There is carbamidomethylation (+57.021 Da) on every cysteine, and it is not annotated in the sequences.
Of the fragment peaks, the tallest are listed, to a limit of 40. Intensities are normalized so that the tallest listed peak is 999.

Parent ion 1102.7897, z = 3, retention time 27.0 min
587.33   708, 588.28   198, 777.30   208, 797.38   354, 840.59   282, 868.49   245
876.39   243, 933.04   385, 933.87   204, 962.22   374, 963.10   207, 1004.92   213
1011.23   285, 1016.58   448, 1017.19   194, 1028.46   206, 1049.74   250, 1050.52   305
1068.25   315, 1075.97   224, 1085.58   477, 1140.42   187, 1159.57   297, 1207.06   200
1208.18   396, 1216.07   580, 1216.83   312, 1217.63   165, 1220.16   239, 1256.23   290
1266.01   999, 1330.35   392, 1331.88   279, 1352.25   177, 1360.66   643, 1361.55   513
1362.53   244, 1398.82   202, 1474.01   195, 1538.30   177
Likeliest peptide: MEYSHEVNSMCCVASNANHGCAPIPEEGR
Confidence in the match: highly likely, 90%
Runners-up: none in contention
Mods: only the fixed ones | Chemical formula: C132H204N42O48S5 | Matched intensity: 56% | Bonds covered: 12 of 28 | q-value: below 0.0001 | Taxon: Eubacterium limosum | Neutral mass: 3305.347 Da | Residues whose order the peaks leave open: M1-S4, N8-V13, A14-H19, P23-I24, P25-E26, G28-R29
Assignments:
587.33  y5
588.28  y5 iso1
777.30  b6
797.38  y7
840.59  y16(2+)
868.49  y8
876.39  b7
933.04  y25(3+)
1028.46  y9
1085.58  y10
1140.42  b20(2+)
1207.06  y22-H2O(2+)
1216.07  y22(2+)
1220.16  b21(2+)
1266.01  y23(2+)
1330.35  y24(2+)
1360.66  b24(2+)
1398.82  y25(2+)
1474.01  b26(2+)
1538.30  b27(2+)

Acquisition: In terms of species, the sample is from Eubacterium limosum. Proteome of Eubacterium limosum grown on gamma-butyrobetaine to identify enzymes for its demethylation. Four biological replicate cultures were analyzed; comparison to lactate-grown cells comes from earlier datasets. Conditions of this sample: strain: ATCC 8486; genome: CP019962.1; material: cells; treatment: gamma-butyrobetaine as growth substrate; dose: 50 mM; medium: defined anaerobic low salt medium. The proteins had been digested by trypsin. Acquisition instrument: Orbitrap Fusion. MS2 resolution: low (0.5 m/z tolerance).